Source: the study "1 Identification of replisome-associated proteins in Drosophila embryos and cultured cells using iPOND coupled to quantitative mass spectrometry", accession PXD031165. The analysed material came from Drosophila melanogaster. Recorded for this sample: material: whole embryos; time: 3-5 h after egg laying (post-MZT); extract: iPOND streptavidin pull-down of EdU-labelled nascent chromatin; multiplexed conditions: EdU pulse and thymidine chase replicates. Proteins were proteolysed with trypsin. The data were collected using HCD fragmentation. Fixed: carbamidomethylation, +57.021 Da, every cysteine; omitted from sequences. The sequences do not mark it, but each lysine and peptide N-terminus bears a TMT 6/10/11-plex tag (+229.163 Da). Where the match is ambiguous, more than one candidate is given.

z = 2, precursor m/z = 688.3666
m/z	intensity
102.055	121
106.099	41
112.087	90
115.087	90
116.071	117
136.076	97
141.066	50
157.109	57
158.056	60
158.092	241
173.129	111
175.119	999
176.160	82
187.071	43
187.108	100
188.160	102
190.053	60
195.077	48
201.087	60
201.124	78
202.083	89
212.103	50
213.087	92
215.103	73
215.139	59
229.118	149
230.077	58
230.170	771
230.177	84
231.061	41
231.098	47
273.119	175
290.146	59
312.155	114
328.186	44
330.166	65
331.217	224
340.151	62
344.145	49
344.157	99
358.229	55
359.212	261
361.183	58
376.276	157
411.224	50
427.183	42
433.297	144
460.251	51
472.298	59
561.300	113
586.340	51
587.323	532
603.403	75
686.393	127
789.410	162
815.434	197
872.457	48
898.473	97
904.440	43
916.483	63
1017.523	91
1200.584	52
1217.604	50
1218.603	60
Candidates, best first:
1) Q[Deamidated]IDVETVADR 0.99
Modified residues: deamidation on Q1
Elemental formula: C55[13C]4H99N14[15N]O22
Calculated monoisotopic mass: 1374.7194 Da
Intensity explained: 74%
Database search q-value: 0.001
From protein: Cofilin/actin-depolymerizing factor homolog (tsr, P45594)
Species: Drosophila melanogaster
Order not shown by the fragments: none
Identified fragments: y1 (175.119); tag ion (230.170); b3 (587.323); b1 (359.212); y1-NH3 (158.092); a1 (331.217); b5 (815.434); y2-NH3 (273.119); y7 (789.410); ID internal (229.118); b4 (686.393); immonium E (102.055); VET-H2O internal (312.155); y5 (561.300); TV-CO internal (173.129); DV-CO internal (187.108); y3-NH3 (344.157); b6-H2O (898.473); ET-H2O internal (213.087); y9 (1017.523); immonium R-NH3 (112.087); TV internal (201.124); DV internal (215.103); VET internal (330.166); b6 (916.483); y2 (290.146); b2 (472.298); y3 (361.183); y1-H2O (157.109); y4 (460.251); DVE internal (344.145); ET internal (231.098); IDV internal (328.186); AD internal (187.071); y8 (904.440)